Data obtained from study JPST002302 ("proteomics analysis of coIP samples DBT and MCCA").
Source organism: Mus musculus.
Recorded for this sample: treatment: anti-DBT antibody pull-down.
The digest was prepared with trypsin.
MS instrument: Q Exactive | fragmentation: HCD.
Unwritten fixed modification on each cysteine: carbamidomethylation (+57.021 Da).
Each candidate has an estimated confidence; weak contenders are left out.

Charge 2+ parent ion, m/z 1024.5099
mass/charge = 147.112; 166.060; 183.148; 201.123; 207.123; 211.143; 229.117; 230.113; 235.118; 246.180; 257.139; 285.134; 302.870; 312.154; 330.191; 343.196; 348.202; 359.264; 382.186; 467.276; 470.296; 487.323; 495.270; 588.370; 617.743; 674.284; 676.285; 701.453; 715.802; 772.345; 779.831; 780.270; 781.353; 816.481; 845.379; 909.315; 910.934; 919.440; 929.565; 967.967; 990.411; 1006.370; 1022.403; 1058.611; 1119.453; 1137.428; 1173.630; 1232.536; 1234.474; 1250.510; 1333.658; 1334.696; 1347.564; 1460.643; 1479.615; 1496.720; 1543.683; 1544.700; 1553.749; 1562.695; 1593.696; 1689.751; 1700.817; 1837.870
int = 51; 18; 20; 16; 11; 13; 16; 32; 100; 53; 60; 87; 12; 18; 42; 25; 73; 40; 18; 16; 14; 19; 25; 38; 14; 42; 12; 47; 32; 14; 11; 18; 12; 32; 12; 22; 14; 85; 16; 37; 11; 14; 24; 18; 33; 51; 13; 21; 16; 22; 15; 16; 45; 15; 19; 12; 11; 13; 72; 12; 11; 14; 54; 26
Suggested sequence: IPHFGYCDEIDLTQLVK
P(correct): 99%
Runners-up: none in contention
Mods: only the fixed ones | Formula: C93H142N22O28S | Monoisotopic mass: 2047.0085 Da | Mass error: -1.6 ppm | Matched intensity: 81% | Bond coverage: 16 of 16 | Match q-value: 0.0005 | Taxon: Mus musculus | Order taken from the database: none
What each peak is:
mz,ion
147.112,y1
183.148,a2
201.123,ID-CO internal
207.123,PH-CO internal
211.143,b2
229.117,ID internal
230.113,TQ internal
235.118,PH internal
246.180,y2
257.139,HF-CO internal
285.134,HF internal
330.191,b3-H2O
343.196,LTQ internal
348.202,b3
359.264,y3
382.186,PHF internal
467.276,a4
470.296,y4-NH3
487.323,y4
495.270,b4
588.370,y5
674.284,b11++
701.453,y6
772.345,b13-H2O++
781.353,b13++
816.481,y7
845.379,b14++
910.934,y15-NH3++
919.440,y15++
929.565,y8
967.967,y16++
990.411,b8
1058.611,y9
1119.453,b9
1173.630,y10
1232.536,b10
1333.658,y11
1347.564,b11
1460.643,b12
1496.720,y12
1543.683,b13-H2O
1544.700,b13-H2O 13C
1553.749,y13
1689.751,b14
1700.817,y14
1837.870,y15